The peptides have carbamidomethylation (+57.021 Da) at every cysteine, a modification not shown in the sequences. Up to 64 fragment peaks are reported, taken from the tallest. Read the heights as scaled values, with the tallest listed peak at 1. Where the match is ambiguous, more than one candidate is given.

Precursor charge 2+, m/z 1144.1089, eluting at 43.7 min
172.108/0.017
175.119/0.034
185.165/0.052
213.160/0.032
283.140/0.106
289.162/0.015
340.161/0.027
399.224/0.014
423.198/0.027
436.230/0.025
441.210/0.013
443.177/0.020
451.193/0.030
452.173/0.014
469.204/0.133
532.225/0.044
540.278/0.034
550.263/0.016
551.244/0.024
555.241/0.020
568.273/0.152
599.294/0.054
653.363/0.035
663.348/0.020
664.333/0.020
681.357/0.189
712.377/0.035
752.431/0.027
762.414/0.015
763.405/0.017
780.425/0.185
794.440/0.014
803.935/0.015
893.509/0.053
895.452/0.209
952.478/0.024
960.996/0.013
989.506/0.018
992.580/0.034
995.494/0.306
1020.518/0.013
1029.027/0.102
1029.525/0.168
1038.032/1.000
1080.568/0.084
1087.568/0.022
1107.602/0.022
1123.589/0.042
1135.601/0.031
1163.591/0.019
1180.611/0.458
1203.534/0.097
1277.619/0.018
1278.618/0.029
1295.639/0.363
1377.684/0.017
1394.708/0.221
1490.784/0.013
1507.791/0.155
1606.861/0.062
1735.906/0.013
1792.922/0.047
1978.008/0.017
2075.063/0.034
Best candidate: LVPGQGEVIVN[Deamidated]GKPGEIYFNR, 0.99
Calculated mass: 2286.2008 Da | Precursor mass error: +1.1 ppm | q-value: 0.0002 | Protein: Small ribosomal subunit protein uS9 (rpsI, P73293) | Organism: Synechocystis sp. | Order not fixed by the main ion series: P14-E16
Annotation:
y19(2+) 1038.03
y10 1180.61
y11 1295.64
y8 995.49
y12 1394.71
b7 681.36
b8 780.43
y19-17(2+) 1029.53
y13 1507.79
internal-PGQGEV 568.27
internal-PGQGE 469.20
internal-PGQ 283.14
y19-18(2+) 1029.03
y14 1606.86
y4 599.29
b9 893.51
a2 185.17
y16 1792.92
y9 1123.59
a7 653.36
y5 712.38
y19 2075.06
b10 992.58
y1 175.12
b2 213.16
parent-17(2+) 1135.60
y11-17 1278.62
a8 752.43
internal-PGQG 340.16
y3 436.23
y17-17(2+) 952.48
y20(2+) 1087.57
b11 1107.60
b7-18 663.35
b7-17 664.33
y10-17 1163.59
y18(2+) 989.51
y11-18 1277.62
y18 1978.01
y12-17 1377.68
b8-17 763.41
y14(2+) 803.94
y2 289.16
b8-18 762.41
internal-GEVI 399.22
y15 1735.91
y17(2+) 961.00

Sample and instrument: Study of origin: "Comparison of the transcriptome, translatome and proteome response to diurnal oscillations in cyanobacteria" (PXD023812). Taxonomy: Synechocystis sp. PCC 6803 substr. GT-I. Conditions of this sample: strain: PCC 6803 substrain GT-I; material: cells; medium: BG-11; setting: turbidostat photobioreactor, artificial day-night light regime, 7% CO2. Digest: trypsin. The instrument in this experiment was Q Exactive HF; ions were fragmented by HCD.